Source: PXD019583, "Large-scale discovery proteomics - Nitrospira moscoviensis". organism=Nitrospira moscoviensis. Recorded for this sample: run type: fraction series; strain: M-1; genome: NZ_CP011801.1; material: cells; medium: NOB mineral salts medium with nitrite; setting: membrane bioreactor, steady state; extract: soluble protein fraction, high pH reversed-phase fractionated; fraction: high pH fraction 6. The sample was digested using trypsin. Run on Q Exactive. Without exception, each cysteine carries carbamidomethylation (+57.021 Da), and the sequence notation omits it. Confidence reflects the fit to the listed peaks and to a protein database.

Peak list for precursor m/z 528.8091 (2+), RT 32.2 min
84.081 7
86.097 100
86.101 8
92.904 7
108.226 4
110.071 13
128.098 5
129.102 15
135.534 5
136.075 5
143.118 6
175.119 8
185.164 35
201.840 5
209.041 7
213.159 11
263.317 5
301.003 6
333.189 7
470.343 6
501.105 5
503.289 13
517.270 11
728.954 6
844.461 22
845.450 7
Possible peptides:
* IVGNGLAVTGR | 90%
Elemental formula: C45H81N15O14
Precursor mass error: -4.8 ppm
Share of listed intensity explained: 59%
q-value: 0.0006
Measured neutral mass: 1055.604 Da
Residues the ladder does not order: I1-V2, G3-L6, A7-V8, T9-G10
Matched peaks:
- y1 +R, 175.119
- y3 +TG, 333.189
- y5 +AV, 503.289
- y9, 844.461
- b2 +IV, 213.159
- a2, 185.164
- imm. L/I, 86.097